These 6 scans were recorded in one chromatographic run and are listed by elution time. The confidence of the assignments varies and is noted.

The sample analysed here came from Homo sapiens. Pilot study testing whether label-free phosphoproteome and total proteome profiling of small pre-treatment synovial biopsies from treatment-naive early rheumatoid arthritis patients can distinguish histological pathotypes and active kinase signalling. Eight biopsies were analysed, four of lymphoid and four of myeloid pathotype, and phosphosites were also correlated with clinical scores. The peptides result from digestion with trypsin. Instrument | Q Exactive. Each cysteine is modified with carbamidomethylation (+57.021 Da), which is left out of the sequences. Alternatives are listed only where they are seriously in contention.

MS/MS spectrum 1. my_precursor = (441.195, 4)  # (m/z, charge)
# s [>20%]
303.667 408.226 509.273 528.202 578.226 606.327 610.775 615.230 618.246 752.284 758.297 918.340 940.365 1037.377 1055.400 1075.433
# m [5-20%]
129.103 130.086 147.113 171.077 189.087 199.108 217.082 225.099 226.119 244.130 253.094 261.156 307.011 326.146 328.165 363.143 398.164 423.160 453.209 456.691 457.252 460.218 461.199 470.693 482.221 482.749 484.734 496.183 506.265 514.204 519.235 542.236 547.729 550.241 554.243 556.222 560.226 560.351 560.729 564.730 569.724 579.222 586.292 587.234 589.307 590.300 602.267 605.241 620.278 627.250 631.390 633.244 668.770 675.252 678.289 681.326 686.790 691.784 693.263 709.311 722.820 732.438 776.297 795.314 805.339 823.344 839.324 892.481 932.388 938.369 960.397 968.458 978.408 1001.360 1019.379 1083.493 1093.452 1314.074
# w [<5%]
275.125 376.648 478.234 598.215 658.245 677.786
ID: TDTSHHDQD[Dehydrated]HPTFNK - 70% or TDTSHHD[Dehydrated]QDHPTFNK - 15% or anything else - 15%
These differ only in where the modification sits.
From protein: Alpha-1-antitrypsin (SERPINA1, P01009)
Assignments for the first candidate: 129.10 (y1-H2O); 130.09 (y1-NH3); 147.11 (y1); 189.09 (a2); 217.08 (b2); 244.13 (y2-NH3); 261.16 (y2); 303.67 (y5++); 326.15 (internal TSH); 363.14 (internal QD[Dehydrated]H); 408.23 (y3); 453.21 (y11+++); 460.22 (internal PTFN); 482.22 (y12+++); 484.73 (y8++); 509.27 (y4); 554.24 (y14+++); 569.72 (b10-H2O++); 589.31 (y5-NH3); 602.27 (y10-NH3++); 606.33 (y5); 610.78 (y10++); 618.25 (b11-H2O++); 627.25 (b11++); 668.77 (b12-H2O++); 722.82 (y12++); 776.30 (b7-H2O); 968.46 (y8); 1001.36 (b9-H2O); 1019.38 (b9); 1083.49 (y9)

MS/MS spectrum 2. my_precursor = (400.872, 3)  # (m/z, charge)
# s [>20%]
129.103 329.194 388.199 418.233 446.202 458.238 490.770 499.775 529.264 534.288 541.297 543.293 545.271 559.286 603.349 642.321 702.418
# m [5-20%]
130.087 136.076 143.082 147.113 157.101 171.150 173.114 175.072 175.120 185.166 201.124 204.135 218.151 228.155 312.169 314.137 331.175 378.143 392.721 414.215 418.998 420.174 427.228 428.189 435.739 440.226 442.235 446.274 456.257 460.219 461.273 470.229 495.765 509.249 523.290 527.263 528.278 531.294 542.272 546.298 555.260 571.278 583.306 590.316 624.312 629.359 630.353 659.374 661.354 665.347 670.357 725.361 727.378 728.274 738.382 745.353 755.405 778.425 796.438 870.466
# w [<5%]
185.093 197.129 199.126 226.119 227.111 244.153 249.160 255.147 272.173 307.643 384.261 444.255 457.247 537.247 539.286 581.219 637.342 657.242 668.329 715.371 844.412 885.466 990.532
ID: DSSRLPSEGPR - 99%
Modified residues: none; From protein: Flavin reductase (NADPH) (BLVRB, P30043); Order not fixed by the main ion series: none
Assignments: 175.07 (a2); 175.12 (y1); 185.09 (internal PS); 255.15 (y2-NH3); 272.17 (y2); 312.17 (y3-NH3); 314.14 (internal PSE); 329.19 (y3); 331.18 (internal SSR); 428.19 (b4-H2O); 440.23 (y4-H2O); 444.26 (internal SSRL); 446.20 (b4); 456.26 (y8++); 458.24 (y4); 490.77 (y9-H2O++); 499.78 (y9++); 527.26 (y5-H2O); 531.29 (a5); 534.29 (y10-H2O++); 543.29 (y10++); 545.27 (y5); 559.29 (b5); 624.31 (y6-H2O); 642.32 (y6); 725.36 (b7-H2O); 738.38 (y7-NH3); 755.41 (y7)

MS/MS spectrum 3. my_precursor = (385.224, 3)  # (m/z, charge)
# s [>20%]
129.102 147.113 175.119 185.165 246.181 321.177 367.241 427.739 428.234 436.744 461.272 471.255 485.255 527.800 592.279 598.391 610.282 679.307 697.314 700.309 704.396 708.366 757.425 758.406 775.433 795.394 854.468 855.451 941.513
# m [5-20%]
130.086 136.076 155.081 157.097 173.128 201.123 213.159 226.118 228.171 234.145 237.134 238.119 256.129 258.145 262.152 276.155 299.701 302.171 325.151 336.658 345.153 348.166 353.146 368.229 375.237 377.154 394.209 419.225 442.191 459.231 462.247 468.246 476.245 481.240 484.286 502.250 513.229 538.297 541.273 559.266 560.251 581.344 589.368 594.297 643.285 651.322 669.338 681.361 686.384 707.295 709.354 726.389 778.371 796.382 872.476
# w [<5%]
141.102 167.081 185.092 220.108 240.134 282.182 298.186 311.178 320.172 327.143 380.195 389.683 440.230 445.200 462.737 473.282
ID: VLS[Dehydrated]PADKTNVK - 80% or VLSPAD[Dehydrated]KTNVK - 5% or anything else - 15%
These differ only in where the modification sits.
From protein: Hemoglobin subunit alpha (HBA1, P69905)
Assignments for the first candidate: 129.10 (y1-H2O); 130.09 (y1-NH3); 147.11 (y1); 167.08 (internal S[Dehydrated]P); 185.17 (a2); 213.16 (b2); 220.11 (internal S[Dehydrated]PA-H2O); 228.17 (y2-H2O); 238.12 (internal S[Dehydrated]PA); 246.18 (y2); 282.18 (b3); 353.15 (internal S[Dehydrated]PAD); 427.74 (y8-H2O++); 428.23 (y8-NH3++); 436.74 (y8++); 461.27 (y4); 462.25 (y9-H2O++); 462.74 (y9-NH3++); 471.26 (y9++); 527.80 (y10++); 589.37 (y5); 686.38 (y6-H2O); 704.40 (y6); 757.43 (y7-H2O); 758.41 (y7-NH3); 775.43 (y7); 854.47 (y8-H2O); 855.45 (y8-NH3); 872.48 (y8); 941.51 (y9)

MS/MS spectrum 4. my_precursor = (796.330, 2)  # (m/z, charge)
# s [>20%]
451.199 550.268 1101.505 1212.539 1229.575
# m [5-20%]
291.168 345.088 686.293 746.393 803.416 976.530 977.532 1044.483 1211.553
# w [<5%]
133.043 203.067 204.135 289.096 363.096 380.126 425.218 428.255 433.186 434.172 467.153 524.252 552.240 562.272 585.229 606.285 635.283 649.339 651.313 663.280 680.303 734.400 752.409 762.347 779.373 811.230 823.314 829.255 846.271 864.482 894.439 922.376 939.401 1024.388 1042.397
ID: DSCQGD[Dehydrated]SGGPVVCSGK - 60% or DSCQGDS[Dehydrated]GGPVVCSGK - 25%
These differ only in where the modification sits.
From protein: Serine protease 1 (PRSS1, P00760)
Assignments for the first candidate: 133.04 (immonium C(cam)); 203.07 (b2); 204.14 (y2); 289.10 (internal CQ); 291.17 (y3); 345.09 (b3-H2O); 363.10 (b3); 433.19 (y4-H2O); 434.17 (y4-NH3); 451.20 (y4); 550.27 (y5); 606.29 (y13-H2O++); 649.34 (y6); 686.29 (y14-H2O++); 746.39 (y7); 803.42 (y8); 829.26 (b9-NH3); 846.27 (b9); 1024.39 (b11-H2O); 1042.40 (b11); 1044.48 (y11); 1101.51 (y12); 1211.55 (y13-H2O); 1212.54 (y13-NH3); 1229.58 (y13)

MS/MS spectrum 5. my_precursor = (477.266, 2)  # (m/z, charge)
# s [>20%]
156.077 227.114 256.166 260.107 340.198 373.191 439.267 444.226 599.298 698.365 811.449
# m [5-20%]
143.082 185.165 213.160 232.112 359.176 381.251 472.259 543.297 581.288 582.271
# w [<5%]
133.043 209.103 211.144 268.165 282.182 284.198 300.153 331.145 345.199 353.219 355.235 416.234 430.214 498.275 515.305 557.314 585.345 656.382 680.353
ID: [Carbamyl]-VLVWHTR - 45% or anything else - 55%
Assignments: 143.08 (b1); 256.17 (b2); 300.15 (y4++); 355.24 (b3); 581.29 (y4-H2O); 582.27 (y4-NH3); 599.30 (y4); 680.35 (y5-H2O); 698.37 (y5); 811.45 (y6)

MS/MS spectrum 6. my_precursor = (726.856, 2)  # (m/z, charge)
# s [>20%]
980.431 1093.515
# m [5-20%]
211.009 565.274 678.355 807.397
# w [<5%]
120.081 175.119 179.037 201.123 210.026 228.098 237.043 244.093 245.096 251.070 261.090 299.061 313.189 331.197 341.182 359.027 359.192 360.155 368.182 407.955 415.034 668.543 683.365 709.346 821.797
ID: SISARYAEERDR - 30% or anything else - 70%
Assignments: 175.12 (y1); 201.12 (b2); 331.20 (a4); 341.18 (b4-H2O); 359.19 (b4); 678.36 (b6)